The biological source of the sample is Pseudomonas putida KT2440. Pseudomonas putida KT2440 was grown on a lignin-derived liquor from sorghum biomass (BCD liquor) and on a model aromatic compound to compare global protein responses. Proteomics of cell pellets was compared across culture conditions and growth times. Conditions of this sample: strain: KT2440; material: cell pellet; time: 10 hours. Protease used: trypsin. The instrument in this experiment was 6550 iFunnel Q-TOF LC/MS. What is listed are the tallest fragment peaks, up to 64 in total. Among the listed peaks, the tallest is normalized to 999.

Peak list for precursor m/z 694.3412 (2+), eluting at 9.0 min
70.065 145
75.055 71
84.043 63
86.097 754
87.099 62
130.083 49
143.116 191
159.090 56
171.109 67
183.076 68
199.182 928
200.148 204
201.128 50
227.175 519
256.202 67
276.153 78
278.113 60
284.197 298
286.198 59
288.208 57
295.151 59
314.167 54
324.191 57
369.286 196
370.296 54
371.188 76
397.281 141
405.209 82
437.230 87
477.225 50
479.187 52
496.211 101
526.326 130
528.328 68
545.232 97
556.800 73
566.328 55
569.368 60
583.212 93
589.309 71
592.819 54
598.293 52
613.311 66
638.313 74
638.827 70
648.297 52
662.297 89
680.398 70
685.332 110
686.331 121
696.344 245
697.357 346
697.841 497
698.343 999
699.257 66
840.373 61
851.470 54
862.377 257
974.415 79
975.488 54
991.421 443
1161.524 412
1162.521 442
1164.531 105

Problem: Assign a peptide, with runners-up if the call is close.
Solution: LLGIEAEEQEEK
Conf.: very likely, 90%
Not ruled out: none close

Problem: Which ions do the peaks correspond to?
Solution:
mz,ion
84.043,imm. E-H2O
86.097,imm. L/I
87.099,imm. L/I isotope
199.182,a(2)
227.175,b(2)
256.202,a(3)
276.153,y(2)
284.197,b(3)
369.286,a(4)
397.281,b(4)
496.211,y(8)^2
526.326,b(5)
662.297,y(5)
862.377,y(7)
991.421,y(8)
1161.524,y(10)
1162.521,y(10) isotope

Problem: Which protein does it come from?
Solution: Aspartate--tRNA(Asp/Asn) ligase (aspS, Q88NJ4), residues 503 to 514.

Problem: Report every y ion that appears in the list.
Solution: y2, y5, y7, y8 and y10.

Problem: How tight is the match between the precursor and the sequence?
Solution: Calculation gives m/z 694.3512, hence an error of -14.4 ppm.